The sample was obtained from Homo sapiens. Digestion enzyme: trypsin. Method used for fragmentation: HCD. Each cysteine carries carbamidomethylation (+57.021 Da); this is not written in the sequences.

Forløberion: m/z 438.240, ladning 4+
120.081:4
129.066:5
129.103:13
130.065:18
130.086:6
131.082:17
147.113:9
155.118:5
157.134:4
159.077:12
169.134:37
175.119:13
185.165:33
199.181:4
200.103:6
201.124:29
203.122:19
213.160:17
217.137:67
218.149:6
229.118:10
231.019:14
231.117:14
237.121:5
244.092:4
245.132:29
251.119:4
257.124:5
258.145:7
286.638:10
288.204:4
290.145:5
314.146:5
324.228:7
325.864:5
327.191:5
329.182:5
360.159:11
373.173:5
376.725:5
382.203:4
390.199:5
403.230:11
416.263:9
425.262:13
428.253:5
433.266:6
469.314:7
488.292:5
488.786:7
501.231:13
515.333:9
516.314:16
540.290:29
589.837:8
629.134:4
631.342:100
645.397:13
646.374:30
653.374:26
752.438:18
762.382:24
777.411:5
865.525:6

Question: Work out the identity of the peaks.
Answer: y1 175.12, y2 288.20, y3 425.26, y4 540.29, y5 653.37, y5++ 327.19, y6 752.44, y6++ 376.73, y7 865.53, y7++ 433.27, y11++ 589.84, b2 159.08, b3 258.15, b4 373.17, b5 501.23, y8-H2O++ 488.29, y8-NH3++ 488.79, a2 131.08, internal QAG 257.12, internal QAGG 314.15

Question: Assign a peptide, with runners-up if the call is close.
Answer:
1. SAVDQAGGAQIVIDHLR (90%)

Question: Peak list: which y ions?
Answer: y1, y2, y3, y4, y5, y6, y7 and y11.

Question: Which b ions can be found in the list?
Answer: b2, b3, b4 and b5.

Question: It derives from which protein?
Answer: Rap1 GTPase-GDP dissociation stimulator 1 (RAP1GDS1, P52306), residues 125 to 141.